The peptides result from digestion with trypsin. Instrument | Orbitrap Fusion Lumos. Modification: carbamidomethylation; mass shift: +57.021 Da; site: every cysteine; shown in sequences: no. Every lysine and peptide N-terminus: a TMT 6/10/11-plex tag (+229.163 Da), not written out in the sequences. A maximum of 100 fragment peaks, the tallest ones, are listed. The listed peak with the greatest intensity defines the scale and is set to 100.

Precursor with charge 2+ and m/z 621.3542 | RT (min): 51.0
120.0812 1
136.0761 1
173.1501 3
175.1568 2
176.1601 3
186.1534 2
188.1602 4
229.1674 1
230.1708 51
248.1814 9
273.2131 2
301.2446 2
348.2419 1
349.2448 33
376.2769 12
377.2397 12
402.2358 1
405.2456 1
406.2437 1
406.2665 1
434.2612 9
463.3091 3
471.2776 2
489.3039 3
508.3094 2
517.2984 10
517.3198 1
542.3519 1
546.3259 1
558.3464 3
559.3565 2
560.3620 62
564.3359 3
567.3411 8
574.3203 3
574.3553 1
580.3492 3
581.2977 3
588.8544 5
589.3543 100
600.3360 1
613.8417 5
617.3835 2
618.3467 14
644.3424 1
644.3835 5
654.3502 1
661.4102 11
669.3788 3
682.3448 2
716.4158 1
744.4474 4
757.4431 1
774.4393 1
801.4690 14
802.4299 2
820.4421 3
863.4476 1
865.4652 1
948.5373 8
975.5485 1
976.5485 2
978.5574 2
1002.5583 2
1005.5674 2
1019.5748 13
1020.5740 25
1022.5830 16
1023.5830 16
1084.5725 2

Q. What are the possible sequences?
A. FGM[+15.9949]TPSK, 99%

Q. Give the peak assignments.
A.
589.3543 → prec-CH4SO++
560.3620 → y3+
230.1708 → whole tag
349.2448 → a1+
801.4690 → y6-CH4SO+
618.3467 → b4-CH4SO+
376.2769 → y1+
377.2397 → b1+
661.4102 → y4+
517.2984 → b3-CH4SO+
434.2612 → b2+
644.3835 → y4-NH3+
744.4474 → y5-CH4SO+
463.3091 → y2+
581.2977 → b3+
682.3448 → b4+
802.4299 → b6-CH4SO+
654.3502 → a4+
865.4652 → y6+
120.0812 → F immonium
406.2665 → a2+
542.3519 → y3-H2O+